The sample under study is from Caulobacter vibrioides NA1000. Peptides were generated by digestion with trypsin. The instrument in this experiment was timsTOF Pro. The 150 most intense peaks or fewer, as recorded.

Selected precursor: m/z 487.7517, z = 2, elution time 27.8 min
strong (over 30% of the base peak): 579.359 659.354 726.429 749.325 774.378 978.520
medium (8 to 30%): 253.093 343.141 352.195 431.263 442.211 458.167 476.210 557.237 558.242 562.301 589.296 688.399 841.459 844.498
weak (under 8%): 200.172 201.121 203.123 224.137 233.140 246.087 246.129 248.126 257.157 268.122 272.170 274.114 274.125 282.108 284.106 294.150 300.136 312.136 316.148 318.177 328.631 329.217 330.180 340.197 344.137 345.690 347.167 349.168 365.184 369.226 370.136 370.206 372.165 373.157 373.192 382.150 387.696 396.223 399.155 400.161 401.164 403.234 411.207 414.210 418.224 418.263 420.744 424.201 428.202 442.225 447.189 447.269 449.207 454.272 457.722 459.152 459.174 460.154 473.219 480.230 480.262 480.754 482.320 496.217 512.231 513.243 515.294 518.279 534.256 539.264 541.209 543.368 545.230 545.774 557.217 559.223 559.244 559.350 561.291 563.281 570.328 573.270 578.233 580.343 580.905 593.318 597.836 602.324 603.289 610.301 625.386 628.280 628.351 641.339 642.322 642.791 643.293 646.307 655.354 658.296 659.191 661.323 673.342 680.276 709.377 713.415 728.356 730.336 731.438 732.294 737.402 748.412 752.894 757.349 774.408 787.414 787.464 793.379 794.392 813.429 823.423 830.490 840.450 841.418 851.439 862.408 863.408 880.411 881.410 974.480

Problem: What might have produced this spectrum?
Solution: SIDPMNVAK - almost certain

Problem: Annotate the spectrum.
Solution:
- 659.354: y6
- 774.378: y7
- 562.301: y5
- 343.141: internal PMN
- 458.167: internal DPMN
- 442.211: internal PMNV
- 431.263: y4
- 757.349: b7
- 316.148: b3
- 387.696: y7²⁺
- 658.296: b6
- 642.322: y6-NH3
- 201.121: b2
- 330.180: y6²⁺

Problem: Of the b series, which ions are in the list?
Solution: b2, b3, b6 and b7.

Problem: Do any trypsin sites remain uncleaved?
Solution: None were missed.